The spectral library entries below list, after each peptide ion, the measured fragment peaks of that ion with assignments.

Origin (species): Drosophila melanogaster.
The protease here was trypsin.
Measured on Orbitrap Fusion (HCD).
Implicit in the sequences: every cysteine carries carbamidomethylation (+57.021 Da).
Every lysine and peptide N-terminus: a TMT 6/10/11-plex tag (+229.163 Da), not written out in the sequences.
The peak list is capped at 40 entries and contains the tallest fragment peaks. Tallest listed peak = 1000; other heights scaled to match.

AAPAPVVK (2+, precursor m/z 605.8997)
```
110.071 : 295
158.092 : 84
169.097 : 171 <internal AP>
175.119 : 477
197.128 : 119 <internal PV>
230.169 : 918 <intact tag>
248.180 : 986
252.145 : 88
273.211 : 274 <a1>
295.151 : 103
301.206 : 779 <b1>
336.236 : 81 <y4^2>
344.249 : 323 <a2>
372.244 : 782 <b2>
376.275 : 485 <y1>
469.296 : 113 <b3>
475.344 : 425 <y2>
497.802 : 116
512.340 : 149 <a4>
540.335 : 378 <b4>
541.318 : 211
574.413 : 101 <y3>
596.835 : 95
671.465 : 1000 <y4>
708.460 : 92 <a6>
736.454 : 155 <b6>
742.504 : 170 <y5>
772.440 : 132
800.433 : 108
835.522 : 114 <b7>
839.555 : 658 <y6>
899.504 : 111
910.591 : 187 <y7>
945.488 : 89
963.500 : 362
981.628 : 103
1052.547 : 125
1052.667 : 383
1055.673 : 106
1056.672 : 193
```
P(correct): 0.99